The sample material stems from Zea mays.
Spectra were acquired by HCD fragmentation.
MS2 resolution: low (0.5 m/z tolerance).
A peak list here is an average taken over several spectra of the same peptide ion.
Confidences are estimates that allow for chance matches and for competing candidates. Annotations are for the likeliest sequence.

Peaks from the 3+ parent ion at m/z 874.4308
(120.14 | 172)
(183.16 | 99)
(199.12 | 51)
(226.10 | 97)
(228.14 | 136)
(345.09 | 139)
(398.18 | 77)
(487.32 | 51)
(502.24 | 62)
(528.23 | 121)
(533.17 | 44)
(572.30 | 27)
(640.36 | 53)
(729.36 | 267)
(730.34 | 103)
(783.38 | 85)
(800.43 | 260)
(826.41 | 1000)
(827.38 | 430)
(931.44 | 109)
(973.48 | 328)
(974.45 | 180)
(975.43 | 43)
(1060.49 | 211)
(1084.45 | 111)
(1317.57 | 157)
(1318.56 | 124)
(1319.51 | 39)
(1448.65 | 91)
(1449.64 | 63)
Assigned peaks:
mz,ion
826.41,y8
973.48,y9 +F
487.32,y9 2+
1317.57,y12 +SEQ
1448.65,y13 +M
228.14,b2 +QV
398.18,b4 +VA
800.43,b8
931.44,b9 +M
1060.49,b10 +E
528.23,b5-NH3
640.36,b6-H2O
783.38,b8-NH3
729.36,y7 or b7
1084.45,b20 2+ or y10-NH3
120.14,imm(F)
827.38,y8 isotope
974.45,y9 isotope
1318.56,y12 isotope
1449.64,y13 isotope
Ranking: {"QVVAFLAAMEIMSEQFPGAFSGYK": 0.90}
Elemental formula: C121H181N27O34S2; Bond coverage: 9 of 23